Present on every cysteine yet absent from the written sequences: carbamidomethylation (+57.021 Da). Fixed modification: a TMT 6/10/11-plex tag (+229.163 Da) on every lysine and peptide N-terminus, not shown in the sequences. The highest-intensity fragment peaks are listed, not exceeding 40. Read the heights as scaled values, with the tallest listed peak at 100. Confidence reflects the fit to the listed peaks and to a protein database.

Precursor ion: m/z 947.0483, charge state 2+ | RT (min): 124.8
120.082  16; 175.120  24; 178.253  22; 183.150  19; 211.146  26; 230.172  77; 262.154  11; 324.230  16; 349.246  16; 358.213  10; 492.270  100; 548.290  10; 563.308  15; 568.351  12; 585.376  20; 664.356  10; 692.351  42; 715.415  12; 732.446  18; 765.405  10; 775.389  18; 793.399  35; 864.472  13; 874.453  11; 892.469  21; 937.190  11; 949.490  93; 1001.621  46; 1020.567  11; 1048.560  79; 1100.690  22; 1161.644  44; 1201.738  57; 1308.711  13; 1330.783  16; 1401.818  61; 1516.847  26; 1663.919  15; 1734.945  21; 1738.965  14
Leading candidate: FDAETVGVIFPILSR
P(correct): 0.99
Modifications: only the fixed ones; Elemental formula: C86[13C]4H142N19[15N]O24; Monoisotopic mass: 1892.0610 Da; Bonds covered: 12 of 14; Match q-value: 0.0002; Organism: Desulfitobacterium hafniense; Measured neutral mass: 1892.082 Da
Explained peaks: b2 492.270, b7 949.490, b8 1048.560, cleaved tag 230.172, y13 1401.818, y11 1201.738, y9 1001.621, b9 1161.644, b4 692.351, b5 793.399, y14 1516.847, internal-PI 211.146, y1 175.120, y10 1100.690, b6 892.469, y5 585.376, internal-PI-CO 183.150, b5-H2O 775.389, y6 732.446, internal-PIL 324.230, immonium F 120.082, a1 349.246, y12 1330.783, b3 563.308, a6 864.472, b10 1308.711, y5-NH3 568.351, y6-NH3 715.415, a8 1020.567, y2 262.154, b6-H2O 874.453, a4 664.356, y3-NH3 358.213, a5 765.405

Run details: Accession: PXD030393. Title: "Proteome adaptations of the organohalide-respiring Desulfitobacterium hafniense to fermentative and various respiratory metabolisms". Sample origin: Desulfitobacterium hafniense DCB-2. Digestion protease: trypsin. MS instrument: Orbitrap Fusion Lumos | fragmentation: HCD.